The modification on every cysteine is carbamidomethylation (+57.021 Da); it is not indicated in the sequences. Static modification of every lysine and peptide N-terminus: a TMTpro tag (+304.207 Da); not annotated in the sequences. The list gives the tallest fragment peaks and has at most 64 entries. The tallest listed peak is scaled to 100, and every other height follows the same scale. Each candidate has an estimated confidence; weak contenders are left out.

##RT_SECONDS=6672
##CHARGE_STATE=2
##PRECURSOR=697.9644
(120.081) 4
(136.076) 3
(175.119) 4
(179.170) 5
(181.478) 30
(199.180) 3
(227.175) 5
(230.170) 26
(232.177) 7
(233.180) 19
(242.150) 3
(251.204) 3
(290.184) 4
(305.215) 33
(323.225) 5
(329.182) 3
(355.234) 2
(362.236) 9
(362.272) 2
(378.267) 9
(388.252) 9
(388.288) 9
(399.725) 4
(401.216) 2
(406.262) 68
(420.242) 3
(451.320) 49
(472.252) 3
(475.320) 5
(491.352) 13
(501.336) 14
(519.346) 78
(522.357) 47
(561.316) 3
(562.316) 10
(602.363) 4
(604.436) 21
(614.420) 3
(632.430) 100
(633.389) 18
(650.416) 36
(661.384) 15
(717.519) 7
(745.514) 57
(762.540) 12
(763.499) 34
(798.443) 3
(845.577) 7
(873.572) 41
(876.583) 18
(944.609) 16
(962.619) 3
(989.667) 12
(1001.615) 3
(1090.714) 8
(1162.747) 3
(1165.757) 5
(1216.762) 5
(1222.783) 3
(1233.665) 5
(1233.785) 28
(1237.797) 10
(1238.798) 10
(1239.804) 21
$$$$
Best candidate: TLLLQAK (confidence 99%)
Modified residues: only the fixed ones
Calculated mass: 1393.9154 Da
Error: -0.8 ppm
Explained intensity: 69%
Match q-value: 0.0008
Protein: Tetratricopeptide repeat protein 39C (Ttc39c, Q8VE09)
Position in protein: 545-551
Measured neutral mass: 1393.914 Da
Order not shown by the fragments: none
Identified fragments: 199.180: internal-LL-CO, 227.175: internal-LL, 242.150: internal-LQ, 305.215: intact tag, 355.234: internal-LLQ, 378.267: a1, 406.262: b1, 451.320: y1, 491.352: a2, 501.336: b2-H2O, 519.346: b2, 522.357: y2, 604.436: a3, 614.420: b3-H2O, 632.430: b3, 633.389: y3-NH3, 650.416: y3, 717.519: a4, 745.514: b4, 763.499: y4, 845.577: a5, 873.572: b5, 876.583: y5, 944.609: b6, 989.667: y6

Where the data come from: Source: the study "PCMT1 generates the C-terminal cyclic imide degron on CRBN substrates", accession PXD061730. The study covers Homo sapiens and Mus musculus. Experimental condition: run type: fraction series; material: hippocampus; tmt channels: wild type and Crbn knockout mice (4 each); fraction: 10. The digestion used trypsin. These are HCD spectra acquired on Orbitrap Eclipse.